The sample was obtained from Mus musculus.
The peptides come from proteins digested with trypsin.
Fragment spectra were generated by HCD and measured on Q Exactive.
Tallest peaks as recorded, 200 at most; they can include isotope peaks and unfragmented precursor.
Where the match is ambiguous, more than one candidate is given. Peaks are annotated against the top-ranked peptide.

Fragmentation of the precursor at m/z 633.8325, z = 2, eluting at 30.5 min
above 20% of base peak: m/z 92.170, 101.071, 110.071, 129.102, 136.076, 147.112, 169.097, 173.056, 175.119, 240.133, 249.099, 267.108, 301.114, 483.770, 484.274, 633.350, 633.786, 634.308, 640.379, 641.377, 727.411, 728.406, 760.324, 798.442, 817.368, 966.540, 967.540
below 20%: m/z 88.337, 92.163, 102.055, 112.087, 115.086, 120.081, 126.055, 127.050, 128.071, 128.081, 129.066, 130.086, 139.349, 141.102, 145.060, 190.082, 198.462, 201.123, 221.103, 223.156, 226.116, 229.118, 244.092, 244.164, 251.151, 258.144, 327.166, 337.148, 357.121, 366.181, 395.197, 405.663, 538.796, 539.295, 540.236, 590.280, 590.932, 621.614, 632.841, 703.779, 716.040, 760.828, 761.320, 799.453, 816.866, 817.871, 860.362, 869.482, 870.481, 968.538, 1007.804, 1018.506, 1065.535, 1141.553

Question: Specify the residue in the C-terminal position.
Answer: Arginine, symbol R.

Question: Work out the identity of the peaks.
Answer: 101.071 immonium Q | 112.087 immonium R-NH3 | 145.060 a2 | 173.056 b2 | 175.119 y1 | 240.133 internal-PAA | 301.114 b3 | 327.166 internal-PAAS | 483.770 y10++ | 538.796 y11-H2O++ | 539.295 y11-H2O++ iso1 | 540.236 b6 | 640.379 y6 | 641.377 y6 iso1 | 727.411 y7 | 798.442 y8 | 869.482 y9 | 966.540 y10 | 967.540 y10 iso1 | 968.538 y10 iso2

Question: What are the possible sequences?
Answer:
- GDQPAASPGPTLR - secure

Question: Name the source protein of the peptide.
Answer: SH3 and multiple ankyrin repeat domains protein 3 (Shank3, Q4ACU6), residues 381 to 393.

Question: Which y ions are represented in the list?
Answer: y1, y6, y7, y8, y9 and y10.

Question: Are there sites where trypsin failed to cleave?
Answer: There are none.